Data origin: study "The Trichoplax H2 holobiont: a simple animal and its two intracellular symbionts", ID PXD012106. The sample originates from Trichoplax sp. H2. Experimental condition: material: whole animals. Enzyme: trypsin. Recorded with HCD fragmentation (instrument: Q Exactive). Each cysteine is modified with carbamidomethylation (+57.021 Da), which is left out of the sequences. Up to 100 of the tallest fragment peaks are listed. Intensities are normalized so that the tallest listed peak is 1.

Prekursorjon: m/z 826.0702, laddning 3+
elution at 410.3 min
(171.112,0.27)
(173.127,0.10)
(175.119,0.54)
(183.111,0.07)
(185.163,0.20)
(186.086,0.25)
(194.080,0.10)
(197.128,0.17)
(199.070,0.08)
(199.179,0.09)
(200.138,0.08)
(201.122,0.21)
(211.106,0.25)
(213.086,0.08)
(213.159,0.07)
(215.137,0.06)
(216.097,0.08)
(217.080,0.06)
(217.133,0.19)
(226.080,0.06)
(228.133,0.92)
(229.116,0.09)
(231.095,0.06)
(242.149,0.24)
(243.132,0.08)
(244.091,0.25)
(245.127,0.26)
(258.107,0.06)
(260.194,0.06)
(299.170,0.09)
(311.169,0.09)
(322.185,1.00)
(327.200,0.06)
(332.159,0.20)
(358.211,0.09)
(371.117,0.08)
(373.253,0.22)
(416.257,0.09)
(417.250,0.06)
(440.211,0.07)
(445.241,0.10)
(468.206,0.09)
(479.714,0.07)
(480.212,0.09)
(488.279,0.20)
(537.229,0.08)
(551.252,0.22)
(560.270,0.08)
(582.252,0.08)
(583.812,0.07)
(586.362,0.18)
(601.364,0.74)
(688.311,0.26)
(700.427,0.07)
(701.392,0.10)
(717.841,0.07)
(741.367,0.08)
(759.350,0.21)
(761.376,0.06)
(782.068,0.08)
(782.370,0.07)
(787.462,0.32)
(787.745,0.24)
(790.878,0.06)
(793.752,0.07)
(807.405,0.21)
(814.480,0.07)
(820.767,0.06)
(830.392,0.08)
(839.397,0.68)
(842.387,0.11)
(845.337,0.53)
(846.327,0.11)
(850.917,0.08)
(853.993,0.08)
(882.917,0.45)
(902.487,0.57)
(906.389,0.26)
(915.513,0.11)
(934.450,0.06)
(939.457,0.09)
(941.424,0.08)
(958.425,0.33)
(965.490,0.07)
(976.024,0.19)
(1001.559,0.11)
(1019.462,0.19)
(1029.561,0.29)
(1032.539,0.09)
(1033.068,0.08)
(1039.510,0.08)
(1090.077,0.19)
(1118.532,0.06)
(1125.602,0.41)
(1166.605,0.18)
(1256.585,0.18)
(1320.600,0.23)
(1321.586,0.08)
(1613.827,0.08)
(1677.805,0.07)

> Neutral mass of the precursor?
2475.189 Da, obtained as 3 × (m/z − 1.00728).

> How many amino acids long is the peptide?
The peptide has 22 residues.

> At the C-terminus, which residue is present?
R, that is, arginine.

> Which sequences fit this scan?
GIANENLSPFLSDVLM[Oxidation]AHNDFR
Est. probability: 99%

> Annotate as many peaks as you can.
b2+ = 171.11; y1+ = 175.12; b3+ = 242.15; internal IAN = 299.17; y2+ = 322.19; internal SPF = 332.16; internal PFL = 358.21; internal LSPF = 445.24; b5-NH3+ = 468.21; y4+ = 551.25; internal PFLSD = 560.27; b6-NH3+ = 582.25; y5+ = 688.31; y6+ = 759.35; b8-NH3+ = 782.37; y13++ = 790.88; y14-CH4SO++ = 807.41; y14-H2O++ = 830.39; y14++ = 839.40; y7-CH4SO+ = 842.39; y15-CH4SO++ = 850.92; y15++ = 882.92; y7+ = 906.39; y16++ = 939.46; y8+ = 1019.46; y9+ = 1118.53; y11-CH4SO+ = 1256.59; y11+ = 1320.60; y14+ = 1677.81

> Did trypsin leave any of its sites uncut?
It has none.

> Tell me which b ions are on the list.
b2 and b3.